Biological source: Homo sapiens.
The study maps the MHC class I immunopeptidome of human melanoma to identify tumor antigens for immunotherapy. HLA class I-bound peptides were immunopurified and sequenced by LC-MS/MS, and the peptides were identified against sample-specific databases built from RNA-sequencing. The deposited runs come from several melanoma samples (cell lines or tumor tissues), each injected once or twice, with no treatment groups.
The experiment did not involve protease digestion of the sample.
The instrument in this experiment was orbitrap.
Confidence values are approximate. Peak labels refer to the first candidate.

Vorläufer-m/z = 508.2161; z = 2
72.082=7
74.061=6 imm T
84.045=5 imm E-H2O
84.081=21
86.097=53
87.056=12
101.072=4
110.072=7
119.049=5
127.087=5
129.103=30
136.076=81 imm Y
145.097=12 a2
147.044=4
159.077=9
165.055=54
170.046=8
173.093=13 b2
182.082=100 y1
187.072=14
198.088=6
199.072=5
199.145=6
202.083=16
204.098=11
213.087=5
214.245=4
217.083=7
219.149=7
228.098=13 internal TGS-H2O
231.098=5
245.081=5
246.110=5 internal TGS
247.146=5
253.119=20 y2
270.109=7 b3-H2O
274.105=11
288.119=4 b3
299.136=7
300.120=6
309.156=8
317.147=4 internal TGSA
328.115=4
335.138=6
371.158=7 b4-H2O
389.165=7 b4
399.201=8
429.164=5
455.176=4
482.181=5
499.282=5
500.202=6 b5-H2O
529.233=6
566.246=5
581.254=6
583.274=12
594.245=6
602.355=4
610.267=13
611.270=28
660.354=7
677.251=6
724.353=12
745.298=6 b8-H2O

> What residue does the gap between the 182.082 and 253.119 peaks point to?
A residue mass of 71.037, that of alanine (A), matches the observed gap of 71.037.

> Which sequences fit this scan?
ATDTETGSAY
Match probability: 0.99
Lower-ranked matches: none

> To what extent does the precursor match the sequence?
We calculate m/z 508.2144, so the error is +3.4 ppm.